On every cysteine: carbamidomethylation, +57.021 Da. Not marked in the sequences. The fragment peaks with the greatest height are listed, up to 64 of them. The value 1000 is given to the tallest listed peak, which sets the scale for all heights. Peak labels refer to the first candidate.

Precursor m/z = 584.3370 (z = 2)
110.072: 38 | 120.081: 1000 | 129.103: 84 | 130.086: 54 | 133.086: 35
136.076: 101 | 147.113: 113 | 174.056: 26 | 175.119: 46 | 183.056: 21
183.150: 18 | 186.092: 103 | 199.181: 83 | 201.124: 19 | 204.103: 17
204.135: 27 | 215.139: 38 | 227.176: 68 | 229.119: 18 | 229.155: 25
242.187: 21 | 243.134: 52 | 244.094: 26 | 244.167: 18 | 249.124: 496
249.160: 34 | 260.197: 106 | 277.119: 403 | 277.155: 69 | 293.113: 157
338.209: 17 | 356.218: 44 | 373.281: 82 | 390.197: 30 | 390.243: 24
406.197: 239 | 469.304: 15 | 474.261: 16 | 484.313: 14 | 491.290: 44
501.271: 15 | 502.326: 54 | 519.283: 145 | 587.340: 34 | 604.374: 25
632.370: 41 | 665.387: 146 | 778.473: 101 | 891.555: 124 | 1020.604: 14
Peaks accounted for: 120.081 [imm(F)]; 249.124 [a2]; 277.119 [b2]; 406.197 [int(LYE)]; 293.113 [int(YE)]; 665.387 [y5]; 519.283 [int(ELLY)]; 891.555 [y7]; 147.113 [y1]; 260.197 [y2]; 778.473 [y6]; 136.076 [imm(Y)]; 129.103 [y1-H2O]; 199.181 [int(LL-CO)]; 373.281 [y3]; 277.155 [int(LY)]; 227.176 [int(LL)]; 130.086 [y1-NH3]; 502.326 [y4]; 243.134 [int(EL)]; 356.218 [int(ELL)]; 215.139 [int(EL-CO)]; 249.160 [int(LY-CO)]; 242.187 [y2-H2O]; 338.209 [int(ELL-H2O)]; 484.313 [y4-H2O]; 1020.604 [y8]
ID: FELLYELLK, 99%
Modified residues: none; Theoretical neutral mass: 1166.6587 Da; Mass error: +0.6 ppm; Matched intensity: 85%; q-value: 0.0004; Neutral mass: 1166.659 Da; Order taken from the database: none

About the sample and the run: The study's record names Spodoptera frugiperda and Trichoplusia ni. Conditions of this sample: strain: Sf21; material: cells; extract: tryptic peptides, high pH reversed-phase prefractionated; method: MaxQuant Andromeda peak list, HCD FTMS. Digested with trypsin. Note that fragments of known charge are reported as if singly charged.